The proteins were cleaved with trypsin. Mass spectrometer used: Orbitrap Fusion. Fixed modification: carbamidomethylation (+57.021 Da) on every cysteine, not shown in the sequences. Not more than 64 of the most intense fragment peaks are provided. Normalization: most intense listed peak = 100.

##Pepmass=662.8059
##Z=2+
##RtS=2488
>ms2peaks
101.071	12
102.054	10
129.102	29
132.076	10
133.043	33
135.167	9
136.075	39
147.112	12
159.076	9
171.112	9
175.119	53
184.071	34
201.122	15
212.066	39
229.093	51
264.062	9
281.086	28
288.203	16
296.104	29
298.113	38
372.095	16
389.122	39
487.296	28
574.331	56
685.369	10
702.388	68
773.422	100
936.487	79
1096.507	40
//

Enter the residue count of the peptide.
Residues: 11.

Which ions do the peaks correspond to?
y7 = 773.42, y8 = 936.49, y6 = 702.39, y5 = 574.33, y1 = 175.12, b2 = 229.09, y9 = 1096.51, immonium Y = 136.08, b3 = 389.12, b2-NH3 = 212.07, immonium C(cam) = 133.04, y4 = 487.30, b3-NH3 = 372.10, y2 = 288.20, immonium Q = 101.07, y6-NH3 = 685.37, SA internal = 159.08

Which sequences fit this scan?
  NNCYAQSAQIR - almost certain

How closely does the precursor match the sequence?
Error -1.3 ppm vs. calculated m/z 662.8068.

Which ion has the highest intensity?
m/z 773.422 is due to y7, that is, the last 7 residues (AQSAQIR), charge 1+.

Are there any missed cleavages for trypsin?
Zero missed sites.

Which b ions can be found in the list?
b2 and b3.